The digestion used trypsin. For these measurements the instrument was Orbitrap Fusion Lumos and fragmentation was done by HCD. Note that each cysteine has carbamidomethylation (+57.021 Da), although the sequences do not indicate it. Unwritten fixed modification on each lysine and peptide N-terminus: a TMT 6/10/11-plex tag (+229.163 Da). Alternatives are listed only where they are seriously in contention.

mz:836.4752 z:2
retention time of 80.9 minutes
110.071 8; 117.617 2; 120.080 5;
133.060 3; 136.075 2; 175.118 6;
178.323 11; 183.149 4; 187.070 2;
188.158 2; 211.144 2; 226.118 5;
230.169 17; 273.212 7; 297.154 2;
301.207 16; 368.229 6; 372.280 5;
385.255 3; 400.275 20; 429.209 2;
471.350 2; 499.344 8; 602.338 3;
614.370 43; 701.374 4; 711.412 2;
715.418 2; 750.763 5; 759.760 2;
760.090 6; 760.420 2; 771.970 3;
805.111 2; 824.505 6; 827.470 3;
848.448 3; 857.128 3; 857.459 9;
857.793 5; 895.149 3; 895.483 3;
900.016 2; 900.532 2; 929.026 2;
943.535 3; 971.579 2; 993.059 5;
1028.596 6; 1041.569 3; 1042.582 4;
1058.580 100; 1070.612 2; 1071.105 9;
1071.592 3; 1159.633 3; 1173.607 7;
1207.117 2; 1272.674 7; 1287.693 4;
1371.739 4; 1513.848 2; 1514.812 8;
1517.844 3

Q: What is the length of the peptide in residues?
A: 13 residues long.

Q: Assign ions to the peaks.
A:
120.080	imm F
175.118	y1
183.149	PL-CO internal
211.144	PL internal
226.118	QP internal
230.169	tag ion
273.212	a1
301.207	b1
368.229	y3-NH3
372.280	a2
385.255	y3
400.275	b2
471.350	a3
499.344	b3
614.370	b4
701.374	y6
824.505	b6
827.470	p-H2O++
848.448	y7
971.579	b7
1028.596	b8
1058.580	y9
1159.633	b9
1173.607	y10
1272.674	y11
1287.693	b10
1371.739	y12

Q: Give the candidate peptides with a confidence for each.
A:
1. AVVDPLFGMQPIR (very strong, 99%)

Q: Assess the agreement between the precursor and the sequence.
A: Computed m/z 836.4763, giving -1.3 ppm error.

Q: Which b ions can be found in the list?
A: b1, b2, b3, b4, b6, b7, b8, b9 and b10.